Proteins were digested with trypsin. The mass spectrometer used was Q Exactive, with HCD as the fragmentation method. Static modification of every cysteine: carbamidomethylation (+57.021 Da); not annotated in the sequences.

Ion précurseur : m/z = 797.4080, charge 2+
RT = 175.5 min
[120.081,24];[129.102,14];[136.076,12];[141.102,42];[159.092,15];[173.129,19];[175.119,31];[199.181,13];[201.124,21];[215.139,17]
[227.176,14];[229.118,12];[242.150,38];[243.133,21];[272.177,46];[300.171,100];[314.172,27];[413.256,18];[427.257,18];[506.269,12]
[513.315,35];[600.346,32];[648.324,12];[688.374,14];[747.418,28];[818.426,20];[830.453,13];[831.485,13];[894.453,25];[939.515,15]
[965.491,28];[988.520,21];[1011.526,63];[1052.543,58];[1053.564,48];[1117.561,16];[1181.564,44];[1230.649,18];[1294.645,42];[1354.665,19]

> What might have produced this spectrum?
IWLESAM(ox)FSPAAVR 0.99

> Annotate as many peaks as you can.
- 120.081: imm. F
- 159.092: imm. W
- 175.119: y1
- 215.139: internal LE-CO
- 242.150: internal AAV
- 243.133: internal LE
- 272.177: a2
- 300.171: b2
- 413.256: b3
- 513.315: y5
- 600.346: y6
- 747.418: y7
- 830.453: y8-CH4SO
- 894.453: y8
- 965.491: y9
- 988.520: y10-CH4SO
- 1117.561: y11-CH4SO
- 1181.564: y11
- 1230.649: y12-CH4SO
- 1294.645: y12